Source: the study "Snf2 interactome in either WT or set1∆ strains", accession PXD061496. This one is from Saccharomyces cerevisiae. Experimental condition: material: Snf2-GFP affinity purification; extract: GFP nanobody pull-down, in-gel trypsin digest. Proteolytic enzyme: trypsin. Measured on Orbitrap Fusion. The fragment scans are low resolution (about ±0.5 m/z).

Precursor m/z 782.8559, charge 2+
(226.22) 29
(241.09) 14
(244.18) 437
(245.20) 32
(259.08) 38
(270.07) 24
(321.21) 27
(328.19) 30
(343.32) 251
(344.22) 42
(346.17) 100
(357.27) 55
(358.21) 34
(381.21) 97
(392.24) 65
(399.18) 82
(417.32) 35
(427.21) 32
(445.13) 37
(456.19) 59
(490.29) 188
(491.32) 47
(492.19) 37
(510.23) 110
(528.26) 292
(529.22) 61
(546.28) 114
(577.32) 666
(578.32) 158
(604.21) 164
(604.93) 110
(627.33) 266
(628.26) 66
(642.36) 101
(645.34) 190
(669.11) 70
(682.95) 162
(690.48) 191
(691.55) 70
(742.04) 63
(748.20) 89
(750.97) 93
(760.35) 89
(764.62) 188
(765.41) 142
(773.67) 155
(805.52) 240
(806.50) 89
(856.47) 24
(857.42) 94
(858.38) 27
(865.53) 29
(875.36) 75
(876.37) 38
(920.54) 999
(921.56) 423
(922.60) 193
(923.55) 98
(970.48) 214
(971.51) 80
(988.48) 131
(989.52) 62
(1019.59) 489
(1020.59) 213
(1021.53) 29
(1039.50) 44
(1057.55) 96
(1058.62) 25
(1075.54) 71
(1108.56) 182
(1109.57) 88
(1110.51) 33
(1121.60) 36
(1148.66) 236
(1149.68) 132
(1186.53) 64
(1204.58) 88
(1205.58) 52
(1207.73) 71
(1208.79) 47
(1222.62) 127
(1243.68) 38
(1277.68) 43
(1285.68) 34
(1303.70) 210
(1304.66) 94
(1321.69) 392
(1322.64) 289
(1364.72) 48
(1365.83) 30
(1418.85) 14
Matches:
#1 EASEEVDDLSM[Oxidation]VPK (secure)
Elemental formula: C64H105N15O28S
Theoretical neutral mass: 1563.6974 Da
Mass error: -0.1 ppm
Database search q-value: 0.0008
From protein: Transcription regulatory protein SNF2 (SNF2, P22082)
Location: 714-727
Protein's organism: Saccharomyces cerevisiae
Precursor neutral mass: 1563.697 Da
Residues the ladder does not order: E1-A2, P13-K14
Fragment assignments:
y8: 920.54
y5: 577.32
y9: 1019.59
y2: 244.18
y8 iso1: 921.56
b12: 1321.69
b5-18: 528.26
b12 iso1: 1322.64
b6-18: 627.33
y3: 343.32
y7: 805.52
y10: 1148.66
b9-18: 970.48
y9 iso1: 1020.59
b12-18: 1303.70
y6: 690.48
b6: 645.34
y4: 490.29
y12^2+: 682.95
y5 iso1: 578.32
y10 iso1: 1149.68
b9: 988.48
b11: 1222.62
b5: 546.28
b10-18: 1057.55
b8-18: 857.42
b12-18 iso1: 1304.66
b7: 760.35
y7 iso1: 806.50
b11-18: 1204.58
b4-18: 399.18
b8: 875.36
b10: 1075.54
y6 iso1: 691.55
b6-18 iso1: 628.26
b9 iso1: 989.52
b11-18 iso1: 1205.58
y12: 1364.72
y4 iso1: 491.32
y11: 1277.68
b8 iso1: 876.37
b4: 417.32
y12 iso1: 1365.83
y2-18: 226.22
b10-18 iso1: 1058.62